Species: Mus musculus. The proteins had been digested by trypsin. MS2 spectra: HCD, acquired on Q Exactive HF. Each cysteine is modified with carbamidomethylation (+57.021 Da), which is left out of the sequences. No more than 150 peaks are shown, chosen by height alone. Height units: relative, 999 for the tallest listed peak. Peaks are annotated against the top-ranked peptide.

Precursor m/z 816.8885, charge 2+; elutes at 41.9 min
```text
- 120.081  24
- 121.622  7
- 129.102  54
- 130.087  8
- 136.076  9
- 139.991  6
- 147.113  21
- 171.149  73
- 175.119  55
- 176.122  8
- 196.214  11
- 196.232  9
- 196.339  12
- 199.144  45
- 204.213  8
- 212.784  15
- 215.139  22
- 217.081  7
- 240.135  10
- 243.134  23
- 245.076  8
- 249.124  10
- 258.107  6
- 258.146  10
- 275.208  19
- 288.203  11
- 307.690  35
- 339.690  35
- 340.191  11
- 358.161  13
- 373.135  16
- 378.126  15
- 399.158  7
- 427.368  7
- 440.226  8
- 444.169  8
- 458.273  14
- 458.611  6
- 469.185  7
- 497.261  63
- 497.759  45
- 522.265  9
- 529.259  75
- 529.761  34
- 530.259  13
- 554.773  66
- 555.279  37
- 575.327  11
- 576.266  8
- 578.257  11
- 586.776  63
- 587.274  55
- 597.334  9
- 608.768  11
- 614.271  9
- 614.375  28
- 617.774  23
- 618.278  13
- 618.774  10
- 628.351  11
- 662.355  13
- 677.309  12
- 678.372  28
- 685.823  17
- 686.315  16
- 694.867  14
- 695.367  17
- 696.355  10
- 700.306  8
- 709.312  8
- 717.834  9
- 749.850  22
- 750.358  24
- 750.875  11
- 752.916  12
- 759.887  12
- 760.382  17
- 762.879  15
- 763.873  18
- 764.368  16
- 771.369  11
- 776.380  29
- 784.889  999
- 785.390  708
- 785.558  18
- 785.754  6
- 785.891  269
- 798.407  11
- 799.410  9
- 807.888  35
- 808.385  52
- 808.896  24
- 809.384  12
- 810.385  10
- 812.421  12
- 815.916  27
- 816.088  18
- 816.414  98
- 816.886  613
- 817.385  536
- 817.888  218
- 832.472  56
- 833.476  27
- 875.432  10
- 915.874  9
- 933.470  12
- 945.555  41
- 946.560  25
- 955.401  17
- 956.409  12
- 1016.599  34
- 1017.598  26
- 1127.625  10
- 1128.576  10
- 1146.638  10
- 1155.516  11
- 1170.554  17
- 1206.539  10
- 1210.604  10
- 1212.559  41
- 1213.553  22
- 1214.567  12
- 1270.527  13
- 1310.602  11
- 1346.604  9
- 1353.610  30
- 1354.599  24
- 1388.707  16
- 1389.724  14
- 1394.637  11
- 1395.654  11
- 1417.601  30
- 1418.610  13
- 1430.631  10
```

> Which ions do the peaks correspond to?
175.119: y1
288.203: y2
678.372: y5
529.259: y8^2
586.776: y9^2
199.144: b2
576.266: b5
677.309: b6
955.401: b8
458.273: y4-CH4SO
614.375: y5-CH4SO
776.380: y6-NH3
497.261: y8-CH4SO^2
1155.516: y9-NH3
554.773: y9-CH4SO^2
578.257: y9-NH3^2
1270.527: y10-NH3
1417.601: y11-NH3
709.312: y11-NH3^2
171.149: a2
784.889: precursor-CH4SO^2
807.888: precursor-H2O^2
816.886: precursor^2
120.081: F immonium
136.076: Y immonium
176.122: y1 isotope
497.759: y8-CH4SO^2 isotope
529.761: y8^2 isotope
530.259: y8^2 2nd isotope
555.279: y9-CH4SO^2 isotope
587.274: y9^2 isotope
785.390: precursor-CH4SO^2 isotope
785.891: precursor-CH4SO^2 2nd isotope
808.385: precursor-H2O^2 isotope
817.385: precursor^2 isotope
817.888: precursor^2 2nd isotope
956.409: b8 isotope
1418.610: y11-NH3 isotope

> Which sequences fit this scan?
VVFDDTYDRSM(ox)LR
P(correct): 99%
Likely also present: IEDEQALGMQLQKK (2+, m/z 815.93): y1 147.113, b2 243.134, y2 275.208, b3 358.161, y7 832.472, y8 945.555, y9 1016.599